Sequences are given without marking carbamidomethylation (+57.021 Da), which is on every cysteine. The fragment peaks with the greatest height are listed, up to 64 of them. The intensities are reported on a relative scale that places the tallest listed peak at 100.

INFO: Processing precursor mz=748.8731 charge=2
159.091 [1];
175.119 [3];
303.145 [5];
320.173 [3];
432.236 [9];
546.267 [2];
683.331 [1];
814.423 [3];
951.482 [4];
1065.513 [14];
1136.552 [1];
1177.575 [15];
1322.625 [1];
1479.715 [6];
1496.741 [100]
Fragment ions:
- 175.119: y1
- 432.236: y3
- 814.423: y7
- 951.482: y8
- 1177.575: y10
- 320.173: b2
- 546.267: b4
- 683.331: b5
- 1065.513: b9
- 1136.552: b10
- 1322.625: b11
- 303.145: b2-NH3
- 1496.741: precursor
- 159.091: imm(W)
Match: YRPEHGPLDAWR 99%
Mods: none
Molecular formula: C68H97N21O18
Theoretical neutral mass: 1495.7320 Da
Error: -0.3 ppm
Intensity explained: 96%
Backbone bonds with an ion: 6 of 11
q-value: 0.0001
Order taken from the database: Y1-R2, P3-E4, G6-D9

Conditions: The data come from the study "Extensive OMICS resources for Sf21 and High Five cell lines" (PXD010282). Species listed for the study: Spodoptera frugiperda and Trichoplusia ni. Recorded for this sample: strain: High Five; material: cells; extract: tryptic peptides, high pH reversed-phase prefractionated; method: MaxQuant Andromeda peak list, HCD FTMS. The digestion used trypsin. Processing: isotope clusters collapsed and converted to charge 1; other peaks left as measured.